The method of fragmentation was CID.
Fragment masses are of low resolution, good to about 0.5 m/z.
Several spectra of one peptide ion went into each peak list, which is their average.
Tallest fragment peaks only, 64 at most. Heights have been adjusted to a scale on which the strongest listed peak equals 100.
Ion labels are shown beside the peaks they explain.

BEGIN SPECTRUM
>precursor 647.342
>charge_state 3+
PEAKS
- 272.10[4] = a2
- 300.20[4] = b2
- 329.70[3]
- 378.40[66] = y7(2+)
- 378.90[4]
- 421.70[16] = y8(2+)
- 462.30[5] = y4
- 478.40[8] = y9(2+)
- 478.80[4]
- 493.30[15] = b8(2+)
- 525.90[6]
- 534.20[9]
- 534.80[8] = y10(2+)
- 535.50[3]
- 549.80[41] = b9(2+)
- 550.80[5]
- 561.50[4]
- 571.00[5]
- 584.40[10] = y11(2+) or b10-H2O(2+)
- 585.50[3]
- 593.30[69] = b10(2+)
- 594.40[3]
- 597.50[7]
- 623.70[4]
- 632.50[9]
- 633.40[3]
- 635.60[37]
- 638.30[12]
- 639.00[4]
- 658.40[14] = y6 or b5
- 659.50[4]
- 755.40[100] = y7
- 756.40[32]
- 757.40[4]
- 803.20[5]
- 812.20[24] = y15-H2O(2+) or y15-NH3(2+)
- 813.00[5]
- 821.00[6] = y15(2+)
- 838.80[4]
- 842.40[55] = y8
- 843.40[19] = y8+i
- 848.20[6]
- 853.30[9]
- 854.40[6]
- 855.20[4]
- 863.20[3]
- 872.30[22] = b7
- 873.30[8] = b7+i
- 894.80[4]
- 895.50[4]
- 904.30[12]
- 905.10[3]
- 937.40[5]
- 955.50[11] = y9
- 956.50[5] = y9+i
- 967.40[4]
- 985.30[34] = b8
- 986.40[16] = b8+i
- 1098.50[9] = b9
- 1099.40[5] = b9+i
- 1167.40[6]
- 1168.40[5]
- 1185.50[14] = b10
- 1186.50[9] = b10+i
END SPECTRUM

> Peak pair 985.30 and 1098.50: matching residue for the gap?
The match is leucine or isoleucine (L/I): gap 113.20, residue mass 113.08.

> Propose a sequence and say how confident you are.
WIETQDVILSPPVSAER (prob. 0.99)

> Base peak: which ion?
m/z 755.40 is labelled y7, which refers to the last 7 residues (PPVSAER), charge 1+.

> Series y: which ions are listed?
y4, y7, y8, y9, y10 and y15.

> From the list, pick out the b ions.
b2, b7, b8, b9 and b10.

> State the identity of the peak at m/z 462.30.
That peak, m/z 462.30, is y4: the last 4 residues (SAER), charge 1+.